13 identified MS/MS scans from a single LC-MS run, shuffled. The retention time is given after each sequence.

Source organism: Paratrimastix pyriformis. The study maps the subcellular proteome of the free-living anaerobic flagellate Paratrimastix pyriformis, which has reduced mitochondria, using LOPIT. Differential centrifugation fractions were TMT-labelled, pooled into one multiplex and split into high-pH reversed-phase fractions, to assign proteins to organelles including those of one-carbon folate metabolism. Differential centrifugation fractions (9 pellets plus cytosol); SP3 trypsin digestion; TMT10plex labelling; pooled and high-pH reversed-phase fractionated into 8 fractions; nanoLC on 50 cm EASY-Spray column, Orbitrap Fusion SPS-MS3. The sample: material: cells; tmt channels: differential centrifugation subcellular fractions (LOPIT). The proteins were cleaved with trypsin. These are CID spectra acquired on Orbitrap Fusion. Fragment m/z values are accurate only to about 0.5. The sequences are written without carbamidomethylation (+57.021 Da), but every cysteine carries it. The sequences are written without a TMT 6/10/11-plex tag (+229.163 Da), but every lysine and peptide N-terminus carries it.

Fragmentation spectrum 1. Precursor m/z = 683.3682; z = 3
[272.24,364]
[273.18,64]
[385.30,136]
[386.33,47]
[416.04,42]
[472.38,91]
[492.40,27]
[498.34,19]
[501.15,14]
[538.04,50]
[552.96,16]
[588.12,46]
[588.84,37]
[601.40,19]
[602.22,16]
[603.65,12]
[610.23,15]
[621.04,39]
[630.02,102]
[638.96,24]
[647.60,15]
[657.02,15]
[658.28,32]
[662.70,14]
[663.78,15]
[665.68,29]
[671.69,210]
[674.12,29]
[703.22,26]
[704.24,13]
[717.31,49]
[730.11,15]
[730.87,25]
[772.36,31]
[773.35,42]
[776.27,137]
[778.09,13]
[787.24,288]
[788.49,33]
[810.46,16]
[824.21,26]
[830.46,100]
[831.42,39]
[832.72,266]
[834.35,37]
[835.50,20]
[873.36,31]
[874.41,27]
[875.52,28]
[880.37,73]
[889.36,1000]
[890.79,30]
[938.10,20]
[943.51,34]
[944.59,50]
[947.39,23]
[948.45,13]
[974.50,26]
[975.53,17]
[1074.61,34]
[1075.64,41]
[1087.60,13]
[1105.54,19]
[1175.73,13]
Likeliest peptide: DFPGAILMTTNCIIPR 99%
Fragment ions: 272.24 -> y2+ | 385.30 -> y3+ | 658.28 -> y5+ | 772.36 -> y6+ | 873.36 -> y7+ | 974.50 -> y8+ | 1105.54 -> y9+ | 492.40 -> b2+ | 717.31 -> b5+ | 830.46 -> b6+ | 943.51 -> b7+ | 472.38 -> b7++ | 1074.61 -> b8+ | 638.96 -> b10++ | 776.27 -> b12++ | 832.72 -> b13++ | 889.36 -> b14++ | 630.02 -> b10-H2O++ | 386.33 -> y3+ M+1 | 831.42 -> b6+ M+1 | 975.53 -> y8+ M+1
Eluted at 148.6 min

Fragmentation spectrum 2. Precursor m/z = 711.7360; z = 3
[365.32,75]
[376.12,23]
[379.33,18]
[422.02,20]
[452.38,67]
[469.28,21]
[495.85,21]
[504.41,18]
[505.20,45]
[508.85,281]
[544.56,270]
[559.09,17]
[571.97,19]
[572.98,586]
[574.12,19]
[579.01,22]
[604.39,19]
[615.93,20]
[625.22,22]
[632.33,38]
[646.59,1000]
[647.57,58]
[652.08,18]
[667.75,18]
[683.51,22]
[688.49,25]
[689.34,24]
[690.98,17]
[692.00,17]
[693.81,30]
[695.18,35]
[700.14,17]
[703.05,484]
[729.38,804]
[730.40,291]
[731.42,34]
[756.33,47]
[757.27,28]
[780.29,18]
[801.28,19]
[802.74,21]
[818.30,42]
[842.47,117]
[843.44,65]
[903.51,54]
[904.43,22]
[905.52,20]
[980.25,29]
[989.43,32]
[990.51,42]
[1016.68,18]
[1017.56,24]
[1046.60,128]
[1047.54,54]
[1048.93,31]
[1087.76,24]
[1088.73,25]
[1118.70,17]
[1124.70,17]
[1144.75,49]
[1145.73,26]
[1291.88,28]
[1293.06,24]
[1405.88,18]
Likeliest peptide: EGINIFLAGFIPTENLR 99%
Fragment ions: 632.33 -> y5+ | 729.38 -> y6+ | 365.32 -> y6++ | 842.47 -> y7+ | 989.43 -> y8+ | 1046.60 -> y9+ | 615.93 -> y11++ | 756.33 -> b5+ | 903.51 -> b6+ | 508.85 -> b7++ | 1087.76 -> b8+ | 544.56 -> b8++ | 1144.75 -> b9+ | 572.98 -> b9++ | 646.59 -> b10++ | 703.05 -> b11++ | 980.25 -> b16++ | 730.40 -> y6+ M+1 | 757.27 -> b5+ M+1 | 843.44 -> y7+ M+1 | 904.43 -> b6+ M+1 | 1047.54 -> y9+ M+1 | 1145.73 -> b9+ M+1
Eluted at 166.9 min

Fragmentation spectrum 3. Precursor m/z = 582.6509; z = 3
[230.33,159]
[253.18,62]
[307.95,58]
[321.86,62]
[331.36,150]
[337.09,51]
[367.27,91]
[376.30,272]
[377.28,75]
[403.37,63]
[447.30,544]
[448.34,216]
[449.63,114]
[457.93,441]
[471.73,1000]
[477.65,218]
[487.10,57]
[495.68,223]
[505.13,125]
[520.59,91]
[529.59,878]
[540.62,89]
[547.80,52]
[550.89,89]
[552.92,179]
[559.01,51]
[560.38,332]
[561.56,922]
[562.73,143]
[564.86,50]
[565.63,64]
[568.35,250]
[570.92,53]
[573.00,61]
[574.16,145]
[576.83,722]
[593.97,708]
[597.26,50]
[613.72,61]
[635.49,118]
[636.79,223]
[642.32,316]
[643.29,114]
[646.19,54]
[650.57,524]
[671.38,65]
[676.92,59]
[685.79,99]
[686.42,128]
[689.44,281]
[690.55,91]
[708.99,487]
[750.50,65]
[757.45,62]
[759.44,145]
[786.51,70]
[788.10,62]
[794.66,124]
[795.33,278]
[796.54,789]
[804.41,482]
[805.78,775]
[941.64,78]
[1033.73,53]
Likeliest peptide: FQHYHDELAK 99%
Fragment ions: 376.30 -> y1+ | 447.30 -> y2+ | 560.38 -> y3+ | 689.44 -> y4+ | 804.41 -> y5+ | 941.64 -> y6+ | 552.92 -> y7++ | 642.32 -> b3+ | 321.86 -> b3++ | 529.59 -> b6++ | 593.97 -> b7++ | 650.57 -> b8++ | 671.38 -> y4-H2O+ | 786.51 -> y5-H2O+ | 471.73 -> b5++ or y6++ | 685.79 -> b9++ or y9++ | 576.83 -> prec-H2O+++ | 448.34 -> y2+ M+1 | 643.29 -> b3+ M+1 | 690.55 -> y4+ M+1
Eluted at 60.4 min

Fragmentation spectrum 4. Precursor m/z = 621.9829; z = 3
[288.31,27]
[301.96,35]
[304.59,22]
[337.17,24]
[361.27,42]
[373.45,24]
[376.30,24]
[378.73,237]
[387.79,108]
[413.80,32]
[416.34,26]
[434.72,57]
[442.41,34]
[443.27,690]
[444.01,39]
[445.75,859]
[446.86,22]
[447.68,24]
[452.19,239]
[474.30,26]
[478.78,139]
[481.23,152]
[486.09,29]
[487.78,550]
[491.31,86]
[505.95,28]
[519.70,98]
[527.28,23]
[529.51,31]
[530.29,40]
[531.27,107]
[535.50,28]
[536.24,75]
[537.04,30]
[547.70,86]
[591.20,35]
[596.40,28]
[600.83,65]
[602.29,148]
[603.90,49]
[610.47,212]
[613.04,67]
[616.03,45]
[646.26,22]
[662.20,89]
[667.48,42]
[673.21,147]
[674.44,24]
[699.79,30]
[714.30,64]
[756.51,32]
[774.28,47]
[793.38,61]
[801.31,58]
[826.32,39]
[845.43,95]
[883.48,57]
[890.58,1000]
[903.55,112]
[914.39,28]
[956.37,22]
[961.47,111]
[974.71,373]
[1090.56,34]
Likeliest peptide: MLQATEAPMMDQLR 99%
Fragment ions: 288.31 -> y2+ | 416.34 -> y3+ | 531.27 -> y4+ | 662.20 -> y5+ | 793.38 -> y6+ | 890.58 -> y7+ | 445.75 -> y7++ | 961.47 -> y8+ | 481.23 -> y8++ | 1090.56 -> y9+ | 596.40 -> y10++ | 361.27 -> b1+ | 474.30 -> b2+ | 602.29 -> b3+ | 673.21 -> b4+ | 387.79 -> b5++ | 903.55 -> b6+ | 452.19 -> b6++ | 974.71 -> b7+ | 487.78 -> b7++ | 845.43 -> b13++ | 756.51 -> b5-H2O+ | 478.78 -> b7-H2O++
Eluted at 113.5 min

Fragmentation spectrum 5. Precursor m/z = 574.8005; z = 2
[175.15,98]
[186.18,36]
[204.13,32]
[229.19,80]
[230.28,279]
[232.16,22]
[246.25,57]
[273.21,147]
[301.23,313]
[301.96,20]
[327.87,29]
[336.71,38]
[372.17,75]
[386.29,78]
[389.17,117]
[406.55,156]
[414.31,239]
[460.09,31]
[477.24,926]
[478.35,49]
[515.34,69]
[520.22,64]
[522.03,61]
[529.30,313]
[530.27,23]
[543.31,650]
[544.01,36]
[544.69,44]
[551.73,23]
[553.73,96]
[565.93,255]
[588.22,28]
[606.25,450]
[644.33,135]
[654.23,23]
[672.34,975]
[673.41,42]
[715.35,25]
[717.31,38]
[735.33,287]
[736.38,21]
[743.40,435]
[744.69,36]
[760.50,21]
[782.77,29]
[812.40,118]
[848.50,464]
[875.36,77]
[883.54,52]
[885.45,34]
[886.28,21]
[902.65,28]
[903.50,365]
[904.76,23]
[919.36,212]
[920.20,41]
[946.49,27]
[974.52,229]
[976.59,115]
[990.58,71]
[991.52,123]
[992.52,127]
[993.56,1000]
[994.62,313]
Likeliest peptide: ALEEACAR 99%
Fragment ions: 175.15 -> y1+ | 246.25 -> y2+ | 477.24 -> y4+ | 606.25 -> y5+ | 735.33 -> y6+ | 848.50 -> y7+ | 301.23 -> b1+ | 414.31 -> b2+ | 543.31 -> b3+ | 672.34 -> b4+ | 743.40 -> b5+ | 903.50 -> b6+ | 974.52 -> b7+ | 229.19 -> y2-NH3+ | 389.17 -> y3-NH3+ | 588.22 -> y5-H2O+ | 717.31 -> y6-H2O+ | 885.45 -> b6-H2O+ | 273.21 -> a1+ | 386.29 -> a2+ | 515.34 -> a3+ | 946.49 -> a7+ | 565.93 -> prec-H2O++ | 478.35 -> y4+ M+1 | 673.41 -> b4+ M+1 | 736.38 -> y6+ M+1 | 886.28 -> b6-H2O+ M+1
Eluted at 48.8 min

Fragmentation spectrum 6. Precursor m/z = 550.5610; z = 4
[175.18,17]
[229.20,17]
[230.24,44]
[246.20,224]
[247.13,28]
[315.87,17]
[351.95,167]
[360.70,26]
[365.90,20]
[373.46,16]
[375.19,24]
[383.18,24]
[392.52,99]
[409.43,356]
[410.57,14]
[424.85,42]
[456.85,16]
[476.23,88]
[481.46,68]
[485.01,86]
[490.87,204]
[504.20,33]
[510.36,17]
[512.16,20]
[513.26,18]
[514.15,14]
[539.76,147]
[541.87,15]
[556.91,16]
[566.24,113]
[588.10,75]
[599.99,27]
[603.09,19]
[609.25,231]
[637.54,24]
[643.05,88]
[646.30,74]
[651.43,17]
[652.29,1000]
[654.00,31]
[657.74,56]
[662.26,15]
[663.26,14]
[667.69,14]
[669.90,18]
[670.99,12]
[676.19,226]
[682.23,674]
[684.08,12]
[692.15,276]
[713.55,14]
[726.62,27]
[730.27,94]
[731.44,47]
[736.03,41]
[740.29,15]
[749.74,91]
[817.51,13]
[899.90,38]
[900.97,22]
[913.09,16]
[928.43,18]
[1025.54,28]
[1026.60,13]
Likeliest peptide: KDDKPPTPEEEAR 99%
Fragment ions: 246.20 -> y2+ | 375.19 -> y3+ | 504.20 -> y4+ | 730.27 -> y6+ | 1025.54 -> y9+ | 692.15 -> y10++ | 749.74 -> y11++ | 351.95 -> b2++ | 409.43 -> b3++ | 588.10 -> b4++ | 490.87 -> b7+++ | 566.24 -> b9+++ | 609.25 -> b10+++ | 652.29 -> b11+++ | 726.62 -> b7-H2O++ | 676.19 -> b6-H2O++ or b12+++ | 731.44 -> y6+ M+1 | 1026.60 -> y9+ M+1
Eluted at 50.8 min

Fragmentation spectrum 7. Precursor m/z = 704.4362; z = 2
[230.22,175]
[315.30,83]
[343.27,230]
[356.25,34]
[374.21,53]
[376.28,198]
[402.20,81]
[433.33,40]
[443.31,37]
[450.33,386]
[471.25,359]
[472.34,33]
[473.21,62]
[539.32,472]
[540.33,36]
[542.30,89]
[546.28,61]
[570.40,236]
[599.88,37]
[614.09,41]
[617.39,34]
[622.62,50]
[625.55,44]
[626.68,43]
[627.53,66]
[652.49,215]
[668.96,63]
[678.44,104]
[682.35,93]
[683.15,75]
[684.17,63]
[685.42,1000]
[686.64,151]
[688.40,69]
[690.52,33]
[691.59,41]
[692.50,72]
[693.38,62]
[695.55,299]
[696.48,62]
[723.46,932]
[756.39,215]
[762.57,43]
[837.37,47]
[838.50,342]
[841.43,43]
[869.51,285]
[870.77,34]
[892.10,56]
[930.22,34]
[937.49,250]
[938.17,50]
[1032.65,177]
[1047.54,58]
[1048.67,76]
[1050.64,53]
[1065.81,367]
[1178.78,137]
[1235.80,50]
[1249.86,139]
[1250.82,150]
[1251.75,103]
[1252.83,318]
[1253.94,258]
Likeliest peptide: LQVDAIYK 99%
Fragment ions: 376.28 -> y1+ | 539.32 -> y2+ | 652.49 -> y3+ | 723.46 -> y4+ | 838.50 -> y5+ | 937.49 -> y6+ | 1065.81 -> y7+ | 343.27 -> b1+ | 471.25 -> b2+ | 570.40 -> b3+ | 685.42 -> b4+ | 756.39 -> b5+ | 869.51 -> b6+ | 1032.65 -> b7+ | 1047.54 -> y7-H2O+ | 1048.67 -> y7-NH3+ | 315.30 -> a1+ | 443.31 -> a2+ | 542.30 -> a3+ | 695.55 -> prec-H2O++ | 472.34 -> b2+ M+1 | 540.33 -> y2+ M+1
Eluted at 101.1 min

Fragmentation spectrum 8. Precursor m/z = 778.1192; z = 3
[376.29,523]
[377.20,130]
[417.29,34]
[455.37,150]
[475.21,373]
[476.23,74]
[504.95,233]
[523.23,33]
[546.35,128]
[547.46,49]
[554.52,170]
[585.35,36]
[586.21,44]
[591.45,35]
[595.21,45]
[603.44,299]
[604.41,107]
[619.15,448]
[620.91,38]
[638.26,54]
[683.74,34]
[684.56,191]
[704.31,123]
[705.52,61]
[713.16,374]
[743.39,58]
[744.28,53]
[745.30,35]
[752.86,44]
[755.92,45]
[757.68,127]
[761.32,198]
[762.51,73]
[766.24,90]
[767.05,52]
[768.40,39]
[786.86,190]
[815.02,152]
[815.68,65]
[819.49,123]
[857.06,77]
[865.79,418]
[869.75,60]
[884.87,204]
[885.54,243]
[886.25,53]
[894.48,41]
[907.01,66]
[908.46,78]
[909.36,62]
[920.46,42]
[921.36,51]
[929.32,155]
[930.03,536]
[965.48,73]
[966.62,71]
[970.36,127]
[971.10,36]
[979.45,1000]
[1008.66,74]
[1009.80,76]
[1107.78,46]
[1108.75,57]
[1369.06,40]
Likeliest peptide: LPIVADAVVEMGFGTGAVK 99%
Fragment ions: 376.29 -> y1+ | 475.21 -> y2+ | 546.35 -> y3+ | 603.44 -> y4+ | 704.31 -> y5+ | 761.32 -> y6+ | 908.46 -> y7+ | 965.48 -> y8+ | 1008.66 -> b8+ | 504.95 -> b8++ | 1107.78 -> b9+ | 554.52 -> b9++ | 619.15 -> b10++ | 684.56 -> b11++ | 713.16 -> b12++ | 786.86 -> b13++ | 815.02 -> b14++ | 865.79 -> b15++ | 929.32 -> b17++ | 979.45 -> b18++ | 585.35 -> y4-H2O+ | 743.39 -> y6-H2O+ | 884.87 -> b16-H2O++ | 920.46 -> b17-H2O++ | 377.20 -> y1+ M+1 | 476.23 -> y2+ M+1 | 547.46 -> y3+ M+1 | 604.41 -> y4+ M+1 | 762.51 -> y6+ M+1
Eluted at 167.8 min

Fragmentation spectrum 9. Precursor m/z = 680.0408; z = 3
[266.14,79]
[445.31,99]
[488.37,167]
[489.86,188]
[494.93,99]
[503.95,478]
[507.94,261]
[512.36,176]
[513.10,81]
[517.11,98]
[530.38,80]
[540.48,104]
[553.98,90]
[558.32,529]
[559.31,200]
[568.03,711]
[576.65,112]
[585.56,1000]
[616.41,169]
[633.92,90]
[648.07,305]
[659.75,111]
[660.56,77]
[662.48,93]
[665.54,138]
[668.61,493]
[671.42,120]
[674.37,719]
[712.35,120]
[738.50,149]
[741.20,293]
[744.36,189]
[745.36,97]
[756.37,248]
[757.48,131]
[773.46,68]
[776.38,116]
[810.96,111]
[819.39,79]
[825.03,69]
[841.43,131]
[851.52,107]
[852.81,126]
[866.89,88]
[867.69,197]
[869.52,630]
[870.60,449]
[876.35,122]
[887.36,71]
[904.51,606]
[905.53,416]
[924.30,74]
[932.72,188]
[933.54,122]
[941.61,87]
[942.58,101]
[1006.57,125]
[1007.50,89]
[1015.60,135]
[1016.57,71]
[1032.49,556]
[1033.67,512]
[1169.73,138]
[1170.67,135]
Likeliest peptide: QSIPTLHQCQQSLLR 99%
Fragment ions: 488.37 -> y4+ | 616.41 -> y5+ | 744.36 -> y6+ | 904.51 -> y7+ | 1032.49 -> y8+ | 517.11 -> y8++ | 1169.73 -> y9+ | 585.56 -> y9++ | 741.20 -> y12++ | 445.31 -> b2+ | 558.32 -> b3+ | 756.37 -> b5+ | 869.52 -> b6+ | 1006.57 -> b7+ | 503.95 -> b7++ | 568.03 -> b8++ | 648.07 -> b9++ | 712.35 -> b10++ | 776.38 -> b11++ | 819.39 -> b12++ | 876.35 -> b13++ | 932.72 -> b14++ | 887.36 -> y7-NH3+ | 738.50 -> b5-H2O+ | 851.52 -> b6-H2O+ | 530.38 -> a3+ | 841.43 -> y14++ or a6+ | 674.37 -> prec-H2O+++ | 559.31 -> b3+ M+1 | 745.36 -> y6+ M+1 | 757.48 -> b5+ M+1 | 870.60 -> b6+ M+1 | 905.53 -> y7+ M+1 | 1007.50 -> b7+ M+1
Eluted at 77.9 min

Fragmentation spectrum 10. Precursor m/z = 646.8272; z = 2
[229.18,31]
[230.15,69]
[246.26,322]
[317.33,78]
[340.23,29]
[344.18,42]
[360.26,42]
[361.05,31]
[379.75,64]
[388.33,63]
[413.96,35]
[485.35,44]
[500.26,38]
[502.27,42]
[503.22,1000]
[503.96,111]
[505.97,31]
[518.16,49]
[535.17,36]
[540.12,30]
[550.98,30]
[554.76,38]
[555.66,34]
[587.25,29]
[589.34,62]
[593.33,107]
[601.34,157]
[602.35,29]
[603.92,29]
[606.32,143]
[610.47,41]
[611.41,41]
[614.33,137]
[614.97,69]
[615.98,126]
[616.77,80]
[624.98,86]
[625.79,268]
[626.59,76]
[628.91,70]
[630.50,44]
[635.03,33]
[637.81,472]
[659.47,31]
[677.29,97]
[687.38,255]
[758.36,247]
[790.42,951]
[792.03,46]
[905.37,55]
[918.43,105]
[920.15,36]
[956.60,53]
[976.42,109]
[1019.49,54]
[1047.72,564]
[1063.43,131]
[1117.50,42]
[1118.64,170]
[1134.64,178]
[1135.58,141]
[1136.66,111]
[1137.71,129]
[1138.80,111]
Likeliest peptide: SADLAACEAR 99%
Fragment ions: 246.26 -> y2+ | 535.17 -> y4+ | 606.32 -> y5+ | 677.29 -> y6+ | 790.42 -> y7+ | 905.37 -> y8+ | 976.42 -> y9+ | 317.33 -> b1+ | 388.33 -> b2+ | 503.22 -> b3+ | 687.38 -> b5+ | 758.36 -> b6+ | 918.43 -> b7+ | 1118.64 -> b9+ | 229.18 -> y2-NH3+ | 518.16 -> y4-NH3+ | 485.35 -> b3-H2O+ | 360.26 -> a2+ | 1019.49 -> a8+ | 637.81 -> prec-H2O++
Eluted at 52.6 min

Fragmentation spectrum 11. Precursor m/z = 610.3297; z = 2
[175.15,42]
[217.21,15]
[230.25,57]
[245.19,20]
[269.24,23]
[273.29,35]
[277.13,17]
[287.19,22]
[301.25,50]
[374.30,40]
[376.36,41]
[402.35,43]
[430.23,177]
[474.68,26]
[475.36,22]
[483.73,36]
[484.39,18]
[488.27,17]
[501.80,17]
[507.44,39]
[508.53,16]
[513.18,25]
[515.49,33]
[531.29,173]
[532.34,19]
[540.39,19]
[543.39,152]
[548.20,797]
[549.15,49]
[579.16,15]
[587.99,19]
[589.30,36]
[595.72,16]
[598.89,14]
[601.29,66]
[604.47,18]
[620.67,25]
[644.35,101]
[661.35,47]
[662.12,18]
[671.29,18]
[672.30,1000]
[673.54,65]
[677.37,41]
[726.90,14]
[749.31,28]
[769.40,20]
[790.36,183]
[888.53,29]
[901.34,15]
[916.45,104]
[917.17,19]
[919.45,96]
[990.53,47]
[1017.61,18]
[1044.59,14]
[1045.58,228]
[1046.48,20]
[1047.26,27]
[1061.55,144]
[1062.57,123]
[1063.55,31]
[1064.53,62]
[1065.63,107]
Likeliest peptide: AELEPFER 99%
Fragment ions: 175.15 -> y1+ | 548.20 -> y4+ | 677.37 -> y5+ | 790.36 -> y6+ | 919.45 -> y7+ | 301.25 -> b1+ | 430.23 -> b2+ | 543.39 -> b3+ | 672.30 -> b4+ | 769.40 -> b5+ | 916.45 -> b6+ | 1045.58 -> b7+ | 287.19 -> y2-NH3+ | 531.29 -> y4-NH3+ | 273.29 -> a1+ | 402.35 -> a2+ | 644.35 -> a4+ | 888.53 -> a6+ | 601.29 -> prec-H2O++ | 532.34 -> y4-NH3+ M+1 | 549.15 -> y4+ M+1 | 1046.48 -> b7+ M+1
Eluted at 84.0 min

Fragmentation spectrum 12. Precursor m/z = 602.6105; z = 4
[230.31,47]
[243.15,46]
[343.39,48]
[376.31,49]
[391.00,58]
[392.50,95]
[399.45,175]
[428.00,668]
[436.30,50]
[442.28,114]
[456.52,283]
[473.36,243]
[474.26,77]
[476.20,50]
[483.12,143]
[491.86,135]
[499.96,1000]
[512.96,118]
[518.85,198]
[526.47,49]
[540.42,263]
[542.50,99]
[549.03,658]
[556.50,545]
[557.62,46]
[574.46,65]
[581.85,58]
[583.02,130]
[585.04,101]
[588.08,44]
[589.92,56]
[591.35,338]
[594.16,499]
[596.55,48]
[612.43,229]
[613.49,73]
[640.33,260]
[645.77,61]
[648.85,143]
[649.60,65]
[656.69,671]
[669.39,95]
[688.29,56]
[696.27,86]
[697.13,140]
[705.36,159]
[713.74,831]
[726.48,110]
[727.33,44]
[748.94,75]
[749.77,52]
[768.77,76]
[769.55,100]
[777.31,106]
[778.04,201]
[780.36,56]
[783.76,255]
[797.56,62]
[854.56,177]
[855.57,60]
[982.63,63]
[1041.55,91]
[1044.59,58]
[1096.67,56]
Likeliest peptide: LVGLGNAQNISISNPARPK 99%
Fragment ions: 376.31 -> y1+ | 473.36 -> y2+ | 797.56 -> y5+ | 399.45 -> y5++ | 499.96 -> y7++ | 556.50 -> y8++ | 656.69 -> y10++ | 713.74 -> y11++ | 777.31 -> y12++ | 518.85 -> y12+++ | 542.50 -> y13+++ | 343.39 -> b1+ | 442.28 -> b2+ | 612.43 -> b4+ | 669.39 -> b5+ | 783.76 -> b6+ | 392.50 -> b6++ | 428.00 -> b7++ | 982.63 -> b8+ | 1096.67 -> b9+ | 549.03 -> b9++ | 648.85 -> b11++ | 705.36 -> b12++ | 748.94 -> b13++ | 596.55 -> b10-H2O++ | 854.56 -> b7+ or b15++ | 474.26 -> y2+ M+1 | 613.49 -> b4+ M+1
Eluted at 99.4 min

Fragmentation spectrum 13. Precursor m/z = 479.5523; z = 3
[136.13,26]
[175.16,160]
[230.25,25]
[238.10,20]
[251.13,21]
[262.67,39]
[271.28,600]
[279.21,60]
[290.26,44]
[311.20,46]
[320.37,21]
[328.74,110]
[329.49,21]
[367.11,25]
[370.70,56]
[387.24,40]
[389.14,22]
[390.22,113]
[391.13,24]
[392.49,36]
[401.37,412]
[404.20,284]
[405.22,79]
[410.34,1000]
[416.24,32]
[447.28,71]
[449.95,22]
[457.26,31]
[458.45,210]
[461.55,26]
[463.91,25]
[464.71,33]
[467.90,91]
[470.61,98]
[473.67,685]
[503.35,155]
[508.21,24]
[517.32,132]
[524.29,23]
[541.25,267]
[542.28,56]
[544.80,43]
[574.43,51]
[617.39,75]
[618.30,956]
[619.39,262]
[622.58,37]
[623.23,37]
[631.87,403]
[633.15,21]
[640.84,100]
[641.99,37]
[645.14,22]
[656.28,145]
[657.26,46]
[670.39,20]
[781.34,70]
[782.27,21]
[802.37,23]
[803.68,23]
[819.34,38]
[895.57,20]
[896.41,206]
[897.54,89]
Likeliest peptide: CLDYDHNDR 99%
Fragment ions: 175.16 -> y1+ | 290.26 -> y2+ | 404.20 -> y3+ | 541.25 -> y4+ | 271.28 -> y4++ | 656.28 -> y5+ | 328.74 -> y5++ | 819.34 -> y6+ | 410.34 -> y6++ | 467.90 -> y7++ | 390.22 -> b1+ | 503.35 -> b2+ | 618.30 -> b3+ | 781.34 -> b4+ | 896.41 -> b5+ | 517.32 -> b6++ | 574.43 -> b7++ | 631.87 -> b8++ | 401.37 -> y6-H2O++ | 473.67 -> prec-H2O+++ | 136.13 -> imm Y | 405.22 -> y3+ M+1 | 542.28 -> y4+ M+1 | 619.39 -> b3+ M+1 | 657.26 -> y5+ M+1 | 782.27 -> b4+ M+1 | 897.54 -> b5+ M+1
Eluted at 43.9 min